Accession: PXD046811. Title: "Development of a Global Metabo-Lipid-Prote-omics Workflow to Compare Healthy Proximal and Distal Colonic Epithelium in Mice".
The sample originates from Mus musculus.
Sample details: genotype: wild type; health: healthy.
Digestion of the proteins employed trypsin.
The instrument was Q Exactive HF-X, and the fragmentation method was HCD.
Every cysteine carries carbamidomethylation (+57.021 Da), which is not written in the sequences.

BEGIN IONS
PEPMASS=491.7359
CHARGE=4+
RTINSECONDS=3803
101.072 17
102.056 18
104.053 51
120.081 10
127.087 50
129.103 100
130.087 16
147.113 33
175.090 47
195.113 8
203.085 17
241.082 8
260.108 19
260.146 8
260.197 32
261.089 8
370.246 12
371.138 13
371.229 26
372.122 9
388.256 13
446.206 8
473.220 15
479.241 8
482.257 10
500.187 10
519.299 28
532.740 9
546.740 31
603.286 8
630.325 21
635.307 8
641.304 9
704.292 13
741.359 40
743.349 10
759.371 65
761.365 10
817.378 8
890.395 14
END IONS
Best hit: AMKDEEKMELQ[Ammonia-loss]EMQLK (confidence 0.75)
Observed mass: 1962.914 Da
Marked peaks:
ion	m/z
immonium Q	101.072
immonium E	102.056
immonium M	104.053
y1-H2O	129.103
y1-NH3	130.087
y1	147.113
a2	175.090
b2	203.085
int. Q[Ammonia-loss]E	241.082
int. MQ	260.108
y2	260.197
int. ME	261.089
y3-H2O	370.246
y3-NH3	371.229
int. Q[Ammonia-loss]EM	372.122
y3	388.256
b4	446.206
y4	519.299
b9^2	546.740
b10^2	603.286
y5-H2O	630.325
b6	704.292
y6-H2O	741.359
y6	759.371
y13^2	817.378